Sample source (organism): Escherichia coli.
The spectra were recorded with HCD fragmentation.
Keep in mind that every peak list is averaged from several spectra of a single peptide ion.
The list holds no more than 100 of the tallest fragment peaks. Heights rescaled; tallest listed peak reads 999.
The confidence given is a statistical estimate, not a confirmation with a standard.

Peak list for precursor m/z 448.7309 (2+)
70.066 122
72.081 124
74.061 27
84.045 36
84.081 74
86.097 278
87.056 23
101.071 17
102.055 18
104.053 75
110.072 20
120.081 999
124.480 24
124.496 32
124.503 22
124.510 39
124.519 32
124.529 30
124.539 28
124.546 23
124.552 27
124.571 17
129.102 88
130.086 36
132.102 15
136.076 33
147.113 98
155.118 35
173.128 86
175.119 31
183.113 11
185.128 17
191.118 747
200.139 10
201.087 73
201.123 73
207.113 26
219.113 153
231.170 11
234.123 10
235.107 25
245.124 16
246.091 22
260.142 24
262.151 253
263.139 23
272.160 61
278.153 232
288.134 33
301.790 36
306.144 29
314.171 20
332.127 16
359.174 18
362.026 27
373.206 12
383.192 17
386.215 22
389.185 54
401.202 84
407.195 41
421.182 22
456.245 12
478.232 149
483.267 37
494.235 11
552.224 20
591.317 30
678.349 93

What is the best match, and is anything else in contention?
AFSIAEMK
ID confidence: 99%
Also possible: -

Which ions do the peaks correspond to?
120.081,imm(F)
191.118,a2
86.097,imm(L/I)
278.153,y2
219.113,b2
478.232,y4
147.113,y1
678.349,y6
129.102,y1-H2O
173.128,internal SI-CO
401.202,internal SIAE
104.053,imm(M)
84.081,imm(K-NH3)
201.123,internal SI
201.087,internal AE
272.160,internal SIA
389.185,y3-H2O
407.195,y3
84.045,imm(E-H2O)
130.086,y1-NH3
288.134,b3-H2O
591.317,y5
306.144,b3
207.113,internal FS-CO
235.107,internal FS
260.142,y2-H2O
314.171,internal IAE
102.055,imm(E)
185.128,internal IA
332.127,internal AEM
183.113,internal SI-H2O

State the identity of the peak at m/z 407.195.
The annotation at m/z 407.195 is y3, which stands for the last 3 residues (EMK), charge 1+.

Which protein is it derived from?
Glucokinase (glk, P0A6V8), residues 80 to 87.